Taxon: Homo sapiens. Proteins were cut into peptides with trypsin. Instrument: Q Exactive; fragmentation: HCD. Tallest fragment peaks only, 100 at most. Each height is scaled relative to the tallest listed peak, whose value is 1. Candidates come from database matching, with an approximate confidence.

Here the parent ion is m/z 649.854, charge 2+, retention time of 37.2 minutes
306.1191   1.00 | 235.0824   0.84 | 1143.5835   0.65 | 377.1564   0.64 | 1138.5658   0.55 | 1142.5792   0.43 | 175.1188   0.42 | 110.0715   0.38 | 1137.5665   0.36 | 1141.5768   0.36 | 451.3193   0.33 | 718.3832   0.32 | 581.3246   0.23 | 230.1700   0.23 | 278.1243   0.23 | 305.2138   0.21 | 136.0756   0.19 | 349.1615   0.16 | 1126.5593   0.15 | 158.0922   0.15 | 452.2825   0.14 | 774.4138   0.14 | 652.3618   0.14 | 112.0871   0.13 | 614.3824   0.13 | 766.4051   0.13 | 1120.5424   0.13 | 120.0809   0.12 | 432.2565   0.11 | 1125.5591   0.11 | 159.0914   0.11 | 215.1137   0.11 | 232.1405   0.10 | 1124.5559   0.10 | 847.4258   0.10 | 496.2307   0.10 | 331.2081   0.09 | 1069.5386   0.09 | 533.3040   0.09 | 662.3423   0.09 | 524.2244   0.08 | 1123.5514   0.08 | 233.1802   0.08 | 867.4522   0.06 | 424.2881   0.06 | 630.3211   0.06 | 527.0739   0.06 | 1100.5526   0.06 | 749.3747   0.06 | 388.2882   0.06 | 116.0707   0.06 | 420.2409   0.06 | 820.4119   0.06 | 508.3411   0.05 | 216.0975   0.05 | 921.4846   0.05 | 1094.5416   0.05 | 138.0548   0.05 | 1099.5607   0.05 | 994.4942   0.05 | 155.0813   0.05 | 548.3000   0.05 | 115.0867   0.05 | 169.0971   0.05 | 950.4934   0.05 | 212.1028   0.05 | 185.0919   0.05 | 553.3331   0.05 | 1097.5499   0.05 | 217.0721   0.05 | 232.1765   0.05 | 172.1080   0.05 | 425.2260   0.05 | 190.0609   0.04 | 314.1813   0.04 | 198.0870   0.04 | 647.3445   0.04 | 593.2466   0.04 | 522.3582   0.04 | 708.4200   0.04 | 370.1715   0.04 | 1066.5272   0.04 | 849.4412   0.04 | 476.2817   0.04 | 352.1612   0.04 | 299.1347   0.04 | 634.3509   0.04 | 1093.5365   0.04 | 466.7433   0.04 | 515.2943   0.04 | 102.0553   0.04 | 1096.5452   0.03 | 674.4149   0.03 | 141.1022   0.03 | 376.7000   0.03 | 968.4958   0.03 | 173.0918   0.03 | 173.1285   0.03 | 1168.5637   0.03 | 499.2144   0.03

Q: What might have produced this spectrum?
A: (tmtpro)-FEANTTVGR
Reliability: high, 99%

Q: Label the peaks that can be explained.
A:
102.0553 → imm E
112.0871 → imm R-NH3
120.0809 → imm F
158.0922 → y1-NH3
175.1188 → y1
215.1137 → y2-NH3
232.1405 → y2
305.2138 → intact tag
314.1813 → y3-NH3
331.2081 → y3
424.2881 → a1
432.2565 → y4
452.2825 → b1
515.2943 → y5-H2O
533.3040 → y5
553.3331 → a2
581.3246 → b2
630.3211 → y6-NH3
634.3509 → b3-H2O
647.3445 → y6
652.3618 → b3
718.3832 → y7
749.3747 → b4-NH3
766.4051 → b4
847.4258 → y8
849.4412 → b5-H2O
867.4522 → b5
950.4934 → b6-H2O
968.4958 → b6

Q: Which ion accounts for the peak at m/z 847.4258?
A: The ion at m/z 847.4258 is y8, corresponding to the last 8 residues (EANTTVGR), charge 1+.

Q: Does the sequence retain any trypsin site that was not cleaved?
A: No.

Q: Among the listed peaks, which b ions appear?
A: b1, b2, b3, b4, b5 and b6.